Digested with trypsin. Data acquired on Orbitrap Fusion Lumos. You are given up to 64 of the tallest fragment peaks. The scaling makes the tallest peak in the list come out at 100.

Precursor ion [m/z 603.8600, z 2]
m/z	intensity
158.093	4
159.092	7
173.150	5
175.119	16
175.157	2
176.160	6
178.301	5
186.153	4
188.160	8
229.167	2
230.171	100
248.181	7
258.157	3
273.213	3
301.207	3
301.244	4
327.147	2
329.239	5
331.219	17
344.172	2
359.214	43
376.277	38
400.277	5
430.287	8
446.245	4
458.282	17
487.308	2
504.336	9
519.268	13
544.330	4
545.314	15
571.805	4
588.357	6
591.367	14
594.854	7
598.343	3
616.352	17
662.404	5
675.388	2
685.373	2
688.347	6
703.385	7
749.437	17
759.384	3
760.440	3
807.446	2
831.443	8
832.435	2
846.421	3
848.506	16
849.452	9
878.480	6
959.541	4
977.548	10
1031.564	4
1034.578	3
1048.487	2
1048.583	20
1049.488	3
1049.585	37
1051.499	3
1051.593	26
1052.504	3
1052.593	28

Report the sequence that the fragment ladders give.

The precursor sits at m/z 603.8600 with charge 2+, so the neutral mass is 1205.705 Da.

Take water plus a proton (19.018) as the start and read the y series from the C-terminus:
y1 376.277: +357.259 = K(+229.16)
y2 504.336: +128.059 = Q
y3 591.367: +87.031 = S
y4 662.404: +71.037 = A
y5 749.437: +87.033 = S
y6 848.506: +99.069 = V
From the last y ion up to MH+: 358.21 = E with the terminal +229.16

b fragments, read from the N-terminus, starting with one proton (1.007):
b1 359.214: +358.207 = E with the terminal +229.16
b2 458.282: +99.068 = V
b3 545.314: +87.032 = S
b4 616.352: +71.038 = A
b5 703.385: +87.033 = S
b6 831.443: +128.058 = Q
Gap from the last b ion to MH+ - H2O: 357.26 = K(+229.16)

Spectrum assigned to (+229.16)-EVSASQK(+229.16) (calc. 1205.702 Da).

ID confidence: near certain
Labelled peaks: 230.171 (tag ion), 331.219 (a1), 359.214 (b1), 376.277 (y1), 430.287 (a2), 458.282 (b2), 487.308 (y2-17), 504.336 (y2), 545.314 (b3), 588.357 (a4), 591.367 (y3), 594.854 (p-18^2+), 598.343 (b4-18), 616.352 (b4), 662.404 (y4), 675.388 (a5), 685.373 (b5-18), 703.385 (b5), 749.437 (y5), 831.443 (b6), 848.506 (y6)
Probably co-isolated: (+229.16)-AQSGDASWR (2+, m/z 603.81): 175.119 (y1), 519.268 (y4), 688.347 (b5), 759.384 (b6), 846.421 (b7)